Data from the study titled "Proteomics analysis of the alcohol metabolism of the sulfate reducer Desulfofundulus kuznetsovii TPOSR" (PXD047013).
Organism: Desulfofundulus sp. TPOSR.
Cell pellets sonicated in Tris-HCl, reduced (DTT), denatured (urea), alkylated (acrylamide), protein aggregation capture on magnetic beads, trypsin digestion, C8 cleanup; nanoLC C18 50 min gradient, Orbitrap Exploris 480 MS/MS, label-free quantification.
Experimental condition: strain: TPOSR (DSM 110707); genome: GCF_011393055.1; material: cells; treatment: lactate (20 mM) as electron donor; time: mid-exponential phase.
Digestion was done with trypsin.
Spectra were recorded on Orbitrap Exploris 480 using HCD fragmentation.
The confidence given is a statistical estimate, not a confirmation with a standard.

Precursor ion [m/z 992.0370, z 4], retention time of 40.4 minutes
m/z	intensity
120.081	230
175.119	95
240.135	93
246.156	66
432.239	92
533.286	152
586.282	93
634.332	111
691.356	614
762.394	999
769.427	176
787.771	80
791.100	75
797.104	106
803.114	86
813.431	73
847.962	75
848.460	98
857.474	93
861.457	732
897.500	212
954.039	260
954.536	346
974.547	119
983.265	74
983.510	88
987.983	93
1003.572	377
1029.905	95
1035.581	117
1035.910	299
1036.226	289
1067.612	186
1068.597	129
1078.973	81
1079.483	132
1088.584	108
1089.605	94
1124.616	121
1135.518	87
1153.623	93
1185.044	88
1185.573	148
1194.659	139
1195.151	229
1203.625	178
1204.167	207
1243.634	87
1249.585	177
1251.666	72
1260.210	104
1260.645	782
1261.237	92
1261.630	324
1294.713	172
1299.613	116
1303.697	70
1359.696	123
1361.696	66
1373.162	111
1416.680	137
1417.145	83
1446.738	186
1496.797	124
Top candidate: GTVIEAELDKGRGPVATVLVQNGTLSVGDNLVAGTTWAR
Confidence in the match: near certain, 99%
Runners-up: none
Elemental formula: C172H286N50O57 | Calculated mass: 3964.1018 Da | Precursor mass error: +4.3 ppm | Intensity explained: 67% | Bond coverage: 21 of 38 | Residues whose order the peaks leave open: G1-L8, D9-T17, G23-L25
Peak identities:
ion	m/z
y7	762.39
y12	1260.65
y8	861.46
y6	691.36
b20(2+)	1003.57
b19(2+) M+1	954.54
b31(3+) M+1	1035.91
b19(2+)	954.04
b24-NH3(2+)	1195.15
b18(2+)	897.50
b21(2+)	1067.61
y14	1446.74
y11	1203.63
b26-H2O(2+)	1294.71
y4	533.29
b24-H2O(2+)	1194.66
b32(3+)	1068.60
y13	1359.70
b22(2+)	1124.62
y9	974.55
b31(3+)	1035.58
y5	634.33
y10	1088.58
b25(2+)	1260.21
b17(2+) M+1	848.46
y1	175.12
b3-H2O	240.14
y3	432.24
y12-NH3	1243.63
b17(2+)	847.96
b8	813.43
b12-H2O	1251.67
b26(2+)	1303.70
y2	246.16